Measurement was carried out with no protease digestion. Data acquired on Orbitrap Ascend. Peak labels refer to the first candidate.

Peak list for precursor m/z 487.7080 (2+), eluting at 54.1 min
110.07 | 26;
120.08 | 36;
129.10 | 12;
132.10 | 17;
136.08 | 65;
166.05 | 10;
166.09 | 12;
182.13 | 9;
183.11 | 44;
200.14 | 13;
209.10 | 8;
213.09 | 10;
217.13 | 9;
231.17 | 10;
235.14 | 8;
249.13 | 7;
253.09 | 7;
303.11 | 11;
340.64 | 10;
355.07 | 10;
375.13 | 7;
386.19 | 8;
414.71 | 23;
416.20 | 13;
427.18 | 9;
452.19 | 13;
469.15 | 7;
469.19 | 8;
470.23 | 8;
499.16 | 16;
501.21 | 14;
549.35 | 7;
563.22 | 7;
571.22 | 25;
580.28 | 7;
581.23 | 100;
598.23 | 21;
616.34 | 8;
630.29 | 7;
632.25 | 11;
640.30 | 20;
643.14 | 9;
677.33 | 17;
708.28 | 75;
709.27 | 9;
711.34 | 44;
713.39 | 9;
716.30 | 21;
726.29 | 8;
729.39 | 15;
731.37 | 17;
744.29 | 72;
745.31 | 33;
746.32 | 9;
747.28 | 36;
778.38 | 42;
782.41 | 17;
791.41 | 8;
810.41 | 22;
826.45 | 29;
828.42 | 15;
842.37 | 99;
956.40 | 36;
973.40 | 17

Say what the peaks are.
imm H: 110.07
a2: 200.14
y2: 249.13
y3: 386.19
y4: 501.21
b5-18: 571.22
y5: 632.25
b6-18: 708.28
b6-17: 709.27
b6: 726.29
y6: 747.28

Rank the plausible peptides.
  QVDMDHVM [99%]

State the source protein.
Phospholipase ABHD3 (ABHD3, Q8WU67), residues 289 to 296.